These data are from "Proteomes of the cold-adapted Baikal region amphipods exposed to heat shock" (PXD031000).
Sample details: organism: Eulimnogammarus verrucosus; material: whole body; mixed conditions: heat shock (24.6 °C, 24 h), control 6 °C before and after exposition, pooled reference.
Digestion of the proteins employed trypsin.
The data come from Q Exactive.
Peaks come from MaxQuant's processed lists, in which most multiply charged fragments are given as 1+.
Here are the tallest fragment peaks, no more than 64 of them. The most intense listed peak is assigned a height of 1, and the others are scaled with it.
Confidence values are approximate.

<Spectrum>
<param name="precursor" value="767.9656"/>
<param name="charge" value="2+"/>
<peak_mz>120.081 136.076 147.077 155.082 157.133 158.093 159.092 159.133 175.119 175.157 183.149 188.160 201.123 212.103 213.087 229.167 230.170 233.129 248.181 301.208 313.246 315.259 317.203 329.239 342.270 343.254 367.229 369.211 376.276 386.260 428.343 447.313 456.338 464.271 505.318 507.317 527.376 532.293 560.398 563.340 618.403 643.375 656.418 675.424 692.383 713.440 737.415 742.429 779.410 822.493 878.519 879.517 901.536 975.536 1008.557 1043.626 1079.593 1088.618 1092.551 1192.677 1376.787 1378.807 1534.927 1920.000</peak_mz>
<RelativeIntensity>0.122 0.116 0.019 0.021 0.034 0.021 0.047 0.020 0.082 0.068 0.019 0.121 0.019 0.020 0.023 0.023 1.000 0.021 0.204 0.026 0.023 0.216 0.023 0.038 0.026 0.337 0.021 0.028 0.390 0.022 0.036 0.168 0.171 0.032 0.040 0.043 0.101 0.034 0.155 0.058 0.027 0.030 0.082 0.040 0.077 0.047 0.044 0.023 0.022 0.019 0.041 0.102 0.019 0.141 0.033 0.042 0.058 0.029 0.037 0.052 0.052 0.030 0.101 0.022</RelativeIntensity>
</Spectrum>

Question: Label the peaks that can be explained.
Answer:
376.276  y1+
447.313  y2+
560.398  y3+
675.424  y4+
822.493  y5+
879.517  y6+
1008.557  y7+
1079.593  y8+
1192.677  y9+
343.254  b1+
456.338  b2+
527.376  b3+
656.418  b4+
713.440  b5+
975.536  b7+
1088.618  b8+
315.259  a1+
428.343  a2+
1534.927  p+
120.081  Imm-F
230.170  intact tag

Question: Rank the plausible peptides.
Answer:
1) [TMT6plex]-LIAEGFDLAK[TMT6plex], 99%

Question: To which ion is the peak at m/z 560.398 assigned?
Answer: m/z 560.398 = y3+; the last 3 residues (LAK), charge 1+.